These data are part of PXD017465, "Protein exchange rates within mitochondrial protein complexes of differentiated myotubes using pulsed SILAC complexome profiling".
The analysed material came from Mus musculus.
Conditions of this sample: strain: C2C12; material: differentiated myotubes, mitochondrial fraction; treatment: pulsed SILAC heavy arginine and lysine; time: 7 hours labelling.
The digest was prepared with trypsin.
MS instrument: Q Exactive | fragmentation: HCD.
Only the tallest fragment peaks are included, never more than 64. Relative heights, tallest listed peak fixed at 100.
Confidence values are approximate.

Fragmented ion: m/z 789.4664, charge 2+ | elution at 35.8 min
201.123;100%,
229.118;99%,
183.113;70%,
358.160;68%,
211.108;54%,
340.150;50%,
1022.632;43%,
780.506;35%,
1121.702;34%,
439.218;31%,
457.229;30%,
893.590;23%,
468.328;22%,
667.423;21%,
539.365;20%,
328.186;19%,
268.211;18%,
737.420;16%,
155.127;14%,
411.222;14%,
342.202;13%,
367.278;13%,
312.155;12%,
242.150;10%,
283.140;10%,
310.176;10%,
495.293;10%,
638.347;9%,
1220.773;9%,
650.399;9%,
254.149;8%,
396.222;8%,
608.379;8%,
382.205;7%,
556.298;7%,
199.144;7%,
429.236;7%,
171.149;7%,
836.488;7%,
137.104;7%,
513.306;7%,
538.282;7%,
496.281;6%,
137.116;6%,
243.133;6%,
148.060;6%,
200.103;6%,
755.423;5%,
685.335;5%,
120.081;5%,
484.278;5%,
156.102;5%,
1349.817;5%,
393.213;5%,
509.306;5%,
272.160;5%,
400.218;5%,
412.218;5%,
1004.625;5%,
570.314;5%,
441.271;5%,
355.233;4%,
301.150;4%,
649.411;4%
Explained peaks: {"y(1)": 155.127, "y(2)": 268.211, "y(3)": 367.278, "y(4)": 468.328, "y(5)": 539.365, "y(6)": 667.423, "y(7)": 780.506, "y(8)": 893.590, "y(9)": 1022.632, "y(10)": 1121.702, "y(11)": 1220.773, "y(12)": 1349.817, "b(2)": 229.118, "b(3)": 358.160, "b(4)": 457.229, "b(5)": 556.298, "b(6)": 685.335, "y(1)-H2O": 137.116, "y(6)-H2O": 649.411, "y(6)-NH3": 650.399, "y(9)-H2O": 1004.625, "b(2)-H2O": 211.108, "b(3)-H2O": 340.150, "b(4)-H2O": 439.218, "b(5)-H2O": 538.282, "a(2)": 201.123, "a(4)": 429.236, "int VV-CO": 171.149, "int VV": 199.144, "int QA": 200.103, "int IQ": 242.150, "int EI": 243.133, "int ATV-H2O": 254.149, "int ATV": 272.160, "int QAT-H2O": 283.140, "int QAT": 301.150, "int VEV-H2O": 310.176, "int VEV": 328.186, "int VEI": 342.202, "int IIQ": 355.233, "int QATV": 400.218, "int VVEI": 441.271, "int EIIQ": 484.278}
Match: EVEVVEIIQATVIK(+8) (confidence 0.99)
Modified residues: a heavy SILAC label on K14 | Elemental formula: C65[13C]6H124N14[15N]2O23 | Matched intensity: 80% | Cleavages seen: 12 of 13 | From protein: Major vault protein (Mvp, Q9EQK5) | Position in protein: 156-169 | Species: Mus musculus